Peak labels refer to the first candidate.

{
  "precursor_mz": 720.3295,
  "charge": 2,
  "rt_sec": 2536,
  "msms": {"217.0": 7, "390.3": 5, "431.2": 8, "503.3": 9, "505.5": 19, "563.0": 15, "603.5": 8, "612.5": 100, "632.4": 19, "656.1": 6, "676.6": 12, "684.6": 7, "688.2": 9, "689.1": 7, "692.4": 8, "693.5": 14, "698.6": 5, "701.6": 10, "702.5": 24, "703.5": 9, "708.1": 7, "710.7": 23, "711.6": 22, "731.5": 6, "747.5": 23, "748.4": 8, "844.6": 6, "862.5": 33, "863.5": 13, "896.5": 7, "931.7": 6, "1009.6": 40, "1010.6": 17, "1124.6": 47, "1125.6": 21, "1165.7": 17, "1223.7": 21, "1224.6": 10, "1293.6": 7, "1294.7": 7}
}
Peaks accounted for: y3 390.3, y4 503.3, y5 632.4, y6 747.5, y7 862.5, y8 1009.6, y8++ 505.5, y9 1124.6, y9++ 563.0, y10 1223.7, y10++ 612.5, b2 217.0, b4 431.2, b6 693.5, b11 1293.6, y7-H2O 844.6, y10-H2O++ 603.5, y6 13C 748.4, y7 13C 863.5, y8 13C 1010.6, y9 13C 1125.6, y10 13C 1224.6, b11 13C 1294.7
Ranked matches:
* SEVDFDDELKDK | 0.99
PTMs: none; Intensity explained: 71%; Protein match: CTP synthase (pyrG, A0A1M5YP18); Position in protein: 214-225; Observed mass: 1438.644 Da; Residues whose order the peaks leave open: S1-E2, K10-D11

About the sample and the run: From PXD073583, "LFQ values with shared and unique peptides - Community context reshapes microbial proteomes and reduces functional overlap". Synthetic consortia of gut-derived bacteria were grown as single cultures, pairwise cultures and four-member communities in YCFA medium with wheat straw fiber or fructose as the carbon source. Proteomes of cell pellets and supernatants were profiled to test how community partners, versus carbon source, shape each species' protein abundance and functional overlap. The sample: medium: YCFA medium. The proteins had been digested by trypsin. Fragmentation mode: CID. Fragment masses are of low resolution, good to about 0.5 m/z.